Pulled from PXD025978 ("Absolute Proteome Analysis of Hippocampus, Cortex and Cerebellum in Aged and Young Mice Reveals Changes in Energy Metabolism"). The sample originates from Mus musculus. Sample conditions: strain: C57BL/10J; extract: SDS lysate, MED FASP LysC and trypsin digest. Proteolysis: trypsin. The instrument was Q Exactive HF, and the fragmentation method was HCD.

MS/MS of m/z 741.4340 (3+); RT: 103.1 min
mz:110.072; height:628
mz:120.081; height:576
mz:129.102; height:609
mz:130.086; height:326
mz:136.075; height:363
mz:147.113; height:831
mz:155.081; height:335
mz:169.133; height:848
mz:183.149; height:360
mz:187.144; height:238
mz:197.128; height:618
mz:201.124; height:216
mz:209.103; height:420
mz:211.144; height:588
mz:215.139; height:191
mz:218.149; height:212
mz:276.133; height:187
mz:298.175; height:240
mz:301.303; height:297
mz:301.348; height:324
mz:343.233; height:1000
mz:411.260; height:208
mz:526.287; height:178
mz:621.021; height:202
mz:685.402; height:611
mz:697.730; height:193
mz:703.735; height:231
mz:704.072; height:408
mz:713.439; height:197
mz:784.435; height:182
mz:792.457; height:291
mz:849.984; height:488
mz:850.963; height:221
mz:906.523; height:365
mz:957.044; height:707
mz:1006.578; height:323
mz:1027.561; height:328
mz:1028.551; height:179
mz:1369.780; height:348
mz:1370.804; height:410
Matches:
1. IPVTLDTIPVFQRGGSVVPVK, 90%
Molecular formula: C103H172N26O28
Error: -1.5 ppm
Explained intensity: 67%
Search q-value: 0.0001
From protein: Neutral alpha-glucosidase C (Ganc, Q8BVW0)
Protein positions: 746-766
Species: Mus musculus
Precursor neutral mass: 2221.280 Da
What each peak is:
120.081 imm. F
129.102 y1-H2O
130.086 y1-NH3
147.113 y1
169.133 internal PV-CO
183.149 a2
187.144 internal TL-CO
197.128 internal PV
201.124 internal VT
211.144 b2
215.139 internal TL
276.133 internal FQ
298.175 internal PVT
343.233 y3
411.260 b4
526.287 internal PVTLD
685.402 y13++
703.735 y20+++
704.072 y20+++ iso1
849.984 y16++
906.523 y17++
957.044 y18++
1006.578 y19++